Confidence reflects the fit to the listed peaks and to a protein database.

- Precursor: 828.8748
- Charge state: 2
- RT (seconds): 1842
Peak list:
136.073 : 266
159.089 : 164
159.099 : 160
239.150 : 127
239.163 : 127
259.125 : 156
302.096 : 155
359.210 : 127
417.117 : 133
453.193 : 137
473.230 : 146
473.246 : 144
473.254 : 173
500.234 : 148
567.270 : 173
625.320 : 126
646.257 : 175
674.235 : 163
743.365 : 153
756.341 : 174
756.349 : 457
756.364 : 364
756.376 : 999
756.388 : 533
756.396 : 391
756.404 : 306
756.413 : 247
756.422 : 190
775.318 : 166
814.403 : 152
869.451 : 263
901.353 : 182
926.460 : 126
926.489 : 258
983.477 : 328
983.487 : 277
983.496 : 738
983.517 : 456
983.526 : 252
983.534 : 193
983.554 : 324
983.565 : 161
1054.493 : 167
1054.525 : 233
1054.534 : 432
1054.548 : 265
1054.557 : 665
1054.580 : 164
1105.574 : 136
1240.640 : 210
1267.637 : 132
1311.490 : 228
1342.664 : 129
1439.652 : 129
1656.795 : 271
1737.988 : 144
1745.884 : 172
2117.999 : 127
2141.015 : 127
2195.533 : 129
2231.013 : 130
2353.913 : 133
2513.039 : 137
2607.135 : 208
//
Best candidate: DGEDWAGGLPWGGRSP
Estimated confidence: secure
Modified residues: none; Calculated mass: 1655.7328 Da; Precursor error: +1.3 ppm; Matched intensity: 25%; Bonds covered: 9 of 15; From protein: Interleukin-21 receptor (IL21R, Q9HBE5); Residues: 455-470; Organism: Homo sapiens; Neutral mass: 1655.735 Da; Residues whose order the peaks leave open: D1-E3, P10-W11, R14-P16
Peak annotations: 359.21 (y3 +RSP), 473.25 (y5 +GG), 756.38 (y7 +PW), 869.45 (y8 +L), 926.49 (y9 +G), 983.50 (y10 +G), 1054.55 (y11 +A), 1240.64 (y12 +W), 302.10 (b3 +DGE), 417.12 (b4 +D), 674.24 (b6 +WA), 901.35 (b9 +GGL), 159.09 (W immonium)

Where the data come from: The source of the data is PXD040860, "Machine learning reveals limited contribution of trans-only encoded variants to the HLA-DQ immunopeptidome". Species of origin: Homo sapiens. Recorded for this sample: run type: fraction series; strain: IHW09090; material: HLA-homozygous B lymphoblastoid cells; medium: RPMI with 15% fetal bovine serum and sodium pyruvate; extract: HLA-DQ-bound peptides (SPVL3 antibody affinity eluate); fraction: RP-HPLC fraction 23. The peptides under study were measured in the absence of a protease digestion step. Note that the instrument was TripleTOF 5600.